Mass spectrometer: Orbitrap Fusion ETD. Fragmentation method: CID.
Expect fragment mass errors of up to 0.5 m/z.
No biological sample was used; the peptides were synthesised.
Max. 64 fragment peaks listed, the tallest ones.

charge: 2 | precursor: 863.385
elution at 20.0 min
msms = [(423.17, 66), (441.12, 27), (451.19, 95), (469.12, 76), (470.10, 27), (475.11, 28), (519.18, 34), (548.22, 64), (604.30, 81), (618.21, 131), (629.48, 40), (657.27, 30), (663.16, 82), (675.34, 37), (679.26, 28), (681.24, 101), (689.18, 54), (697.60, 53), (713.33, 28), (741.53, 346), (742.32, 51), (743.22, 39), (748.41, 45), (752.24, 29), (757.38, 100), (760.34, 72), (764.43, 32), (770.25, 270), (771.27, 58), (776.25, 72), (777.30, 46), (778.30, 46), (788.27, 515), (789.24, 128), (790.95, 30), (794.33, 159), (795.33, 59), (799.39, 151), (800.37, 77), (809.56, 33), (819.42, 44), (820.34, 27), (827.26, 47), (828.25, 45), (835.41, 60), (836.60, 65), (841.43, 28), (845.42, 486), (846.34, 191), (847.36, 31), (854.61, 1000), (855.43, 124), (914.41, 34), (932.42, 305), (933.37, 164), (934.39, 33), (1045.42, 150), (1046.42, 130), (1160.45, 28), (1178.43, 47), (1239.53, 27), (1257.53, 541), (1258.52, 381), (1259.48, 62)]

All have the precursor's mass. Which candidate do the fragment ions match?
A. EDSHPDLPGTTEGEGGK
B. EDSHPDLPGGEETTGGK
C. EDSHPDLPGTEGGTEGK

The answer is C. Looking at matched b and y ions, we get 13 for A, 13 for B and 16 for C.

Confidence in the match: 99%
Annotation:
| m/z | ion |
|---|---|
| 854.61 | parent-H2O++ |
| 1257.53 | y13 |
| 1258.52 | y13 iso1 |
| 741.53 | y15++ |
| 932.42 | y10 |
| 933.37 | y10 iso1 |
| 794.33 | b7 |
| 1045.42 | y11 |
| 618.21 | b12++ |
| 681.24 | b6 |
| 451.19 | b4-H2O |
| 663.16 | b6-H2O |
| 469.12 | b4 |
| 760.34 | y8-H2O |
| 776.25 | b7-H2O |
| 835.41 | y9 |
| 795.33 | b7 iso1 |
| 1178.43 | b11 |
| 914.41 | y10-H2O |
| 441.12 | a4 |
| 470.10 | b4 iso1 |
| 1239.53 | y13-H2O |